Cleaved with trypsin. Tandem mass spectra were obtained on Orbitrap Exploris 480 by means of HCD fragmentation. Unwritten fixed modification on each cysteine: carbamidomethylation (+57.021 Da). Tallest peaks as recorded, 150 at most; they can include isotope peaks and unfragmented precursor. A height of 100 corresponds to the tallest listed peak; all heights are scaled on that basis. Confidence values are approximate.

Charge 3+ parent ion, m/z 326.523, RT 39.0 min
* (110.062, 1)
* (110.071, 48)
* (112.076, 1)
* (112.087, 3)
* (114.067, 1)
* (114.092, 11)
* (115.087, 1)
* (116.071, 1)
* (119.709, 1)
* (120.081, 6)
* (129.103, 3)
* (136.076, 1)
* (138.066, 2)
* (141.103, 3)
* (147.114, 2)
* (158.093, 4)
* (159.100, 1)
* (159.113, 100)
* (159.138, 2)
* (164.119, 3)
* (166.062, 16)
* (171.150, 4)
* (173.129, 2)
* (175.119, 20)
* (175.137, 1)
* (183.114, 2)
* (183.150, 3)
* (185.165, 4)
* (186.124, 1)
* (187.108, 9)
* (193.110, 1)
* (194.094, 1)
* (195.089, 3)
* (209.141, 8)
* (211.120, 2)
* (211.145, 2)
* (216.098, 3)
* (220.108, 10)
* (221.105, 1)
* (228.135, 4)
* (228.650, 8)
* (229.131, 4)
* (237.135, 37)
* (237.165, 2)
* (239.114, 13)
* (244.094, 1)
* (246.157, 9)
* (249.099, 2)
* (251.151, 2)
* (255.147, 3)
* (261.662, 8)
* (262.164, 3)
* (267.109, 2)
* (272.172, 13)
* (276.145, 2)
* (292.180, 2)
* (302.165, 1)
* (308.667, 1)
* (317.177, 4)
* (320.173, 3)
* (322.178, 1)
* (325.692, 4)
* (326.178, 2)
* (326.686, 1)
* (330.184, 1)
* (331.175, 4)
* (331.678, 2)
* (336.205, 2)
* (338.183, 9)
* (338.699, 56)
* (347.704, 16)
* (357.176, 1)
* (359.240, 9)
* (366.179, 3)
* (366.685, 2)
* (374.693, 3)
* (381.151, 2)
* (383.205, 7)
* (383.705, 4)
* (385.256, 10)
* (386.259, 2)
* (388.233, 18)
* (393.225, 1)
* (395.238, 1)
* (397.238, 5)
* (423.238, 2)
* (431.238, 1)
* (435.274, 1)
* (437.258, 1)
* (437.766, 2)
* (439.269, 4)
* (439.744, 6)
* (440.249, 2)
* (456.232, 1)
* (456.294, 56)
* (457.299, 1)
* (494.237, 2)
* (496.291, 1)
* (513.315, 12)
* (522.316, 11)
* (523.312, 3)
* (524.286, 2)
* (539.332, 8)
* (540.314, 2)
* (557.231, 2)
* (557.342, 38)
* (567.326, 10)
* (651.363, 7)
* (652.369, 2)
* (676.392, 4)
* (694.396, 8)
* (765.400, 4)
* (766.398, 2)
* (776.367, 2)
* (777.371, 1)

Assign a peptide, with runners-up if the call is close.
VLNEHLPR, confident

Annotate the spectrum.
110.071: immonium H
112.087: immonium R-NH3
158.093: y1-NH3
175.119: y1
185.165: a2
255.147: y2-NH3
261.662: y4 2+
262.164: y4 2+ isotope
272.172: y2
317.177: y5-H2O 2+
357.176: internal-LNE
374.693: y6-NH3 2+
381.151: internal-NEH
383.205: y6 2+
383.705: y6 2+ isotope
385.256: y3
386.259: y3 isotope
393.225: b7-H2O 2+
431.238: y7-NH3 2+
439.744: y7 2+
440.249: y7 2+ isotope
494.237: internal-LNEH
522.316: y4
651.363: y5
652.369: y5 isotope
765.400: y6
766.398: y6 isotope

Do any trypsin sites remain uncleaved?
Count: 0.

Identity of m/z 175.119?
m/z 175.119 represents y1, namely the last residue (R), charge 1+.

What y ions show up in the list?
y1, y2, y3, y4, y5, y6 and y7.